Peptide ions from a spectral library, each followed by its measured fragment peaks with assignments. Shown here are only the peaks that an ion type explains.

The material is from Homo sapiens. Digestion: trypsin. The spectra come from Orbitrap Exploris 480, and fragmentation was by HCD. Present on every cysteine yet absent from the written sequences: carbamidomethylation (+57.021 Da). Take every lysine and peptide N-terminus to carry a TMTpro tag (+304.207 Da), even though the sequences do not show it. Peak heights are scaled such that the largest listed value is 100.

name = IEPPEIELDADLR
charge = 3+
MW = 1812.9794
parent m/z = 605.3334
#mass,abundance,Annotation
158.092,7.4,y(1)-NH3
175.119,25.9,y(1)
195.113,6.5,int(PP)
199.108,6.1,int(EP-CO)
201.123,5.1,int(LD-CO)
215.139,8.1,int(EI-CO)
227.103,16.5,int(EP)
229.118,4.3,int(LD)
243.134,7.7,int(EI)
271.176,7.6,y(2)-NH3
288.203,81.2,y(2)
302.098,5.3,int(DAD)
305.214,19.2,cleaved tag
324.155,11.9,int(EPP)
390.304,13.7,a(1)
418.298,43.8,b(1)
474.267,18.3,y(4)
519.345,6.5,a(2)
529.330,4.0,b(2)-H2O
547.341,100.0,b(2)
589.294,17.8,y(5)
644.394,16.1,b(3)
702.378,19.8,y(6)
831.420,18.9,y(7)
842.493,3.7,a(5)
870.489,29.8,b(5)
944.505,11.9,y(8)
1055.538,4.4,y(9)-H2O
1073.548,4.7,y(9)
1170.602,5.1,y(10)
How sure: 99%

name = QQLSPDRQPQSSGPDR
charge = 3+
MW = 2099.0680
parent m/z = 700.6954
#mass,abundance,Annotation
112.087,12.7,Imm-R-NH3
157.108,6.1,y(1)-H2O
158.092,9.0,y(1)-NH3
175.119,100.0,y(1)
213.087,7.1,int(PD)
226.118,5.0,int(QP)
273.119,4.7,y(2)-NH3
369.188,3.9,y(3)-H2O
370.172,10.7,y(3)-NH3
427.193,9.1,y(4)-NH3
433.273,18.0,b(1)
444.220,8.7,y(4)
531.251,7.1,y(5)
555.768,4.9,y(10)-NH3++
561.331,24.1,b(2)
564.281,37.4,y(10)++
565.317,8.0,b(7)++
618.284,10.2,y(6)
670.321,3.9,y(12)++
674.415,12.5,b(3)
695.023,5.2,p-NH3+++
713.837,3.9,y(13)++
714.338,4.5,y(13)++ M+1
741.901,4.7,b(10)++
746.342,4.7,y(7)
761.447,13.7,b(4)
843.394,45.5,y(8)
953.442,11.9,y(9)-H2O
963.477,13.1,b(15)++
963.974,20.8,b(15)++ M+1
964.472,27.0,b(15)++ M+2
971.454,11.9,y(9)
1110.530,8.5,y(10)-NH3
1127.556,4.7,y(10)
1322.608,17.2,y(12)-NH3
1409.640,10.0,y(13)-NH3
1522.723,4.2,y(14)-NH3
How sure: 99%

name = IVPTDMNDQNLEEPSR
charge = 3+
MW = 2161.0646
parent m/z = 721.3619
#mass,abundance,Annotation
112.087,2.4,Imm-R-NH3
158.092,2.9,y(1)-NH3
171.113,3.7,int(PT-CO)
175.119,15.8,y(1)
181.097,5.6,int(PT-H2O)
185.092,2.4,int(PS)
199.108,2.9,int(PT)
200.139,3.1,int(NL-CO)
219.080,4.1,int(DM-CO)
228.134,2.9,int(NL)
230.077,3.5,int(ND)
243.109,2.3,int(QN)
243.134,1.9,int(LE)
244.093,3.3,int(DQ)
245.124,4.6,y(2)-NH3
246.091,2.0,int(MN)
247.075,2.4,int(DM)
262.151,2.2,y(2)
296.124,11.2,int(PTD-H2O)
305.214,7.6,cleaved tag
314.135,13.4,int(PTD)
341.193,3.9,y(3)-H2O
342.177,15.9,y(3)-NH3
358.136,3.3,int(NDQ)
359.204,48.3,y(3)
361.118,3.0,int(DMN)
390.304,13.5,a(1)
418.298,63.5,b(1)
470.235,5.2,y(4)-H2O
488.246,20.1,y(4)
489.372,5.4,a(2)
517.367,100.0,b(2)
599.279,4.8,y(5)-H2O
617.289,22.0,y(5)
674.245,4.4,int(PTDMND)
697.457,1.9,b(4)-H2O
715.467,5.7,b(4)
730.373,15.7,y(6)
827.389,4.8,y(7)-NH3
830.494,34.1,b(5)
844.416,16.9,y(7)
955.449,8.6,y(8)-NH3
961.535,3.8,b(6)
972.474,7.6,y(8)
1075.578,1.6,b(7)
1087.502,6.4,y(9)
1184.521,2.2,y(10)-NH3
1190.606,2.0,b(8)
1201.545,5.0,y(10)
How sure: 99%

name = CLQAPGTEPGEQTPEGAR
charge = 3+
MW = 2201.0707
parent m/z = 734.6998
#mass,abundance,Annotation
155.081,37.0,int(PG)
158.092,4.1,y(1)-NH3
159.076,5.3,int(GT)
175.119,15.9,y(1)
187.071,5.4,int(GE)
213.087,5.7,int(TE-H2O)
227.102,3.8,int(EP)
231.097,5.1,int(TE)
238.118,38.5,int(PGT-H2O)
256.129,22.4,int(PGT)
284.124,16.4,int(EPG)
303.177,20.8,y(3)
305.214,6.8,cleaved tag
385.171,14.9,int(PGTE)
412.182,9.2,int(PGEQ)
437.249,7.6,a(1)
465.244,69.8,b(1)
512.245,13.0,y(5)-NH3
513.225,3.9,int(PGEQT)
521.251,13.1,y(10)++
529.272,39.6,y(5)
550.334,10.9,a(2)
578.328,42.0,b(2)
630.319,18.6,y(6)
678.392,15.1,a(3)
706.386,85.9,b(3)
741.352,5.1,y(7)-NH3
749.429,13.4,a(4)
758.377,18.8,y(7)
760.396,4.2,b(4)-NH3
777.423,68.6,b(4)
887.420,7.3,y(8)
944.442,25.0,y(9)
1023.484,4.4,y(10)-H2O
1024.472,5.9,y(10)-NH3
1041.494,100.0,y(10)
1152.527,3.8,y(11)-H2O
1170.537,5.8,y(11)
1328.606,5.1,y(13)
1425.658,10.4,y(14)
How sure: 99%

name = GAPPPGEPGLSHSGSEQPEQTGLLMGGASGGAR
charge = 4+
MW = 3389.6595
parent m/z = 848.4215
#mass,abundance,Annotation
110.071,8.0,Imm-H
155.081,3.8,int(PG)
158.092,4.3,y(1)-NH3
175.119,13.1,y(1)
199.107,9.9,int(EP-CO)
212.103,6.2,int(QT-H2O)
227.102,19.5,int(EP)
230.113,4.2,int(QT)
272.160,4.1,int(TGL)
284.124,3.7,int(PGE)
343.172,3.9,y(4)-NH3
355.161,20.5,int(EQP)
360.199,8.7,y(4)
362.236,10.6,b(1)
381.176,6.6,int(PPGE)
405.278,11.1,a(2)
430.204,3.8,y(5)-NH3
433.272,100.0,b(2)
438.198,6.8,int(PGEPG)
447.230,10.5,y(5)
478.229,16.5,int(PPPGE)
513.230,3.5,int(PEQTG)
518.268,5.9,y(6)
530.325,14.7,b(3)
575.289,20.9,y(7)
615.283,3.9,y(8)-NH3
632.311,86.5,y(8)
701.376,3.6,b(12)++
744.892,5.7,b(13)++
745.392,6.2,b(13)++ M+1
763.351,70.6,y(9)
781.452,5.4,b(6)
816.919,4.4,b(15)++
872.434,5.5,b(16)-H2O++
876.435,40.6,y(10)
881.440,16.0,b(16)++
910.495,38.2,b(7)
936.464,6.6,b(17)-H2O++
945.469,56.2,b(17)++
989.520,8.4,y(11)
1046.541,20.1,y(12)
1058.517,12.4,b(19)++
1147.589,13.1,y(13)
1177.654,4.6,b(10)
1201.579,3.7,b(22)++
1258.625,3.8,y(14)-NH3
1264.686,3.5,b(11)
1275.648,5.6,y(14)
How sure: 99%

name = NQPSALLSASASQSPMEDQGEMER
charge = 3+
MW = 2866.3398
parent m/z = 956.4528
#mass,abundance,Annotation
159.076,12.4,int(SA)
167.081,9.0,int(PS-H2O)
175.119,26.1,y(1)
185.092,4.2,int(PS)
198.087,4.5,int(SQ-H2O)
201.123,4.9,int(LS)
216.098,12.4,int(SQ)
228.098,10.2,int(SAS-H2O)
246.108,6.3,int(SAS)
303.130,5.8,int(SQS)
304.161,6.3,y(2)
358.143,5.7,int(PME)
419.257,15.6,b(1)
435.202,14.5,y(3)
473.170,6.8,int(PMED)
519.321,7.3,a(2)
547.316,69.6,b(2)
621.266,14.5,y(5)
713.390,9.6,b(4)-H2O
731.316,5.4,y(6)-H2O
731.400,15.4,b(4)
732.299,8.6,y(6)-NH3
749.324,42.1,y(6)
774.442,8.8,a(5)
784.426,7.2,b(5)-H2O
802.437,100.0,b(5)
864.351,17.2,y(7)
887.527,6.4,a(6)
915.521,68.3,b(6)
993.394,12.8,y(8)
1028.606,19.9,b(7)
1097.628,4.7,b(8)-H2O
1115.639,7.0,b(8)
1124.434,7.8,y(9)
1221.487,49.7,y(10)
1308.520,28.1,y(11)
1419.557,5.8,y(12)-NH3
1523.610,12.6,y(13)
1524.613,13.2,y(13) M+1
How sure: 99%